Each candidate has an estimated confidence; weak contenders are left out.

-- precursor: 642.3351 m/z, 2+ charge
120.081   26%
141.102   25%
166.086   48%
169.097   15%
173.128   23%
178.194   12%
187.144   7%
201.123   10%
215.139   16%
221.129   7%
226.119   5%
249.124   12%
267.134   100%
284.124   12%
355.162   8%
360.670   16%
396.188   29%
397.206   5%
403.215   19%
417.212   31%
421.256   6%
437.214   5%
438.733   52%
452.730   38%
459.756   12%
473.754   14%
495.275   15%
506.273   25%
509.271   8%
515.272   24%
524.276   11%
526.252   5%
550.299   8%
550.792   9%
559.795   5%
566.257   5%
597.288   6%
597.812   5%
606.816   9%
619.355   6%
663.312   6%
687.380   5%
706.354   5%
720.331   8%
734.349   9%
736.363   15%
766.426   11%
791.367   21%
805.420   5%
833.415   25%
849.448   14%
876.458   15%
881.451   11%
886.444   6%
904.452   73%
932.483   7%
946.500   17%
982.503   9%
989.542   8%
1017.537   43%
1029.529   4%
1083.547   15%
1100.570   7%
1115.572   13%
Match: APGELEHGLITF (0.99)
Mods: none | Elemental formula: C59H90N14O18 | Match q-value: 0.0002 | Protein match: Mannan-binding lectin serine protease 1 (MASP1, P48740) | Residues: 369-380 | Organism: Homo sapiens | Observed mass: 1282.656 Da | Order not fixed by the main ion series: L5-E6
Peak labels:
120.081   26% (imm. F)
141.102   25% (a2)
166.086   48% (y1)
169.097   15% (b2)
173.128   23% (none)
178.194   12% (none)
187.144   7% (internal IT-CO)
201.123   10% (none)
215.139   16% (internal IT)
221.129   7% (none)
226.119   5% (b3)
249.124   12% (y2-H2O)
267.134   100% (y2)
284.124   12% (internal PGE)
355.162   8% (b4)
360.670   16% (none)
396.188   29% (b8²⁺)
397.206   5% (internal PGEL)
403.215   19% (none)
417.212   31% (none)
421.256   6% (internal HGLI)
437.214   5% (internal LEHG)
438.733   52% (none)
452.730   38% (b9²⁺)
459.756   12% (none)
473.754   14% (none)
495.275   15% (none)
506.273   25% (none)
509.271   8% (b10²⁺)
515.272   24% (none)
524.276   11% (none)
526.252   5% (internal PGELE)
550.299   8% (none)
550.792   9% (b11-H2O²⁺)
559.795   5% (b11²⁺)
566.257   5% (none)
597.288   6% (b6)
597.812   5% (y11-H2O²⁺)
606.816   9% (y11²⁺)
619.355   6% (none)
663.312   6% (internal PGELEH)
687.380   5% (y6)
706.354   5% (a7)
720.331   8% (none)
734.349   9% (b7)
736.363   15% (none)
766.426   11% (none)
791.367   21% (b8)
805.420   5% (none)
833.415   25% (none)
849.448   14% (none)
876.458   15% (a9)
881.451   11% (none)
886.444   6% (b9-H2O)
904.452   73% (b9)
932.483   7% (none)
946.500   17% (none)
982.503   9% (none)
989.542   8% (a10)
1017.537   43% (b10)
1029.529   4% (none)
1083.547   15% (none)
1100.570   7% (b11-H2O)
1115.572   13% (y10)

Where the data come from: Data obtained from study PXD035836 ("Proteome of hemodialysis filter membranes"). Derived from Homo sapiens. Experimental condition: material: hemodialysis membrane eluate; clinical group: end stage renal disease; treatment: hemodialysis; extract: chaotropic buffer elution; method: Orbitrap Fusion Lumos. Proteins were digested with trypsin. The spectra were recorded with HCD fragmentation.